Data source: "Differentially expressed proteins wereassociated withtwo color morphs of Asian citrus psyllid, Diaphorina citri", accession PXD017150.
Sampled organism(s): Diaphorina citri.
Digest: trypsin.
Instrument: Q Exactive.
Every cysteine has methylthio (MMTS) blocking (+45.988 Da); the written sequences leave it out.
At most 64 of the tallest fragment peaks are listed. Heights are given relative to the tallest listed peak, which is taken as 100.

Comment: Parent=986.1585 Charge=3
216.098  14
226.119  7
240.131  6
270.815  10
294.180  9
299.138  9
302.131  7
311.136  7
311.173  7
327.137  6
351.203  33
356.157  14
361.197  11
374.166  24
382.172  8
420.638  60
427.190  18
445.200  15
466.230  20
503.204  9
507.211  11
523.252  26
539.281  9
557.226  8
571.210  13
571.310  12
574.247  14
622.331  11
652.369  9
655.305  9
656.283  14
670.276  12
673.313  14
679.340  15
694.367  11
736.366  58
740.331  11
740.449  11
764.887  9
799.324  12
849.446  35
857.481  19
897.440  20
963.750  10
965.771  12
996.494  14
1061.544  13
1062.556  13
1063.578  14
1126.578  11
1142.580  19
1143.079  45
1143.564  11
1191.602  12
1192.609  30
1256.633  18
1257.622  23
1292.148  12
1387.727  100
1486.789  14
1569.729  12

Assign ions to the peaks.
y2 (294.180) | y3 (351.203) | y4 (466.230) | y5 (523.252) | y7 (679.340) | y8 (736.366) | y9 (849.446) | y11 (1062.556) | y12 (1191.602) | y14 (1387.727) | y14++ (694.367) | y15 (1486.789) | y17++ (857.481) | y21++ (1142.580) | y23++ (1256.633) | y24++ (1292.148) | b4 (374.166) | b5 (445.200) | b6 (574.247) | b7 (673.313) | b14 (1569.729) | b4-H2O (356.157) | b5-H2O (427.190) | b6-NH3 (557.226) | b7-H2O (655.305) | b7-NH3 (656.283) | internal-NT (216.098) | internal-YY-CO (299.138) | internal-YY (327.137) | internal-YEDV (507.211) | internal-PVENV (539.281) | internal-PVENVL (652.369) | y21++ isotope (1143.079)

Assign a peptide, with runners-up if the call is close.
1. ASNTAEVYYEDVKVPVENVLGGVGN(+0.98)GFK, high, 99%

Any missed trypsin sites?
The chain stayed uncut after K13, which makes 1.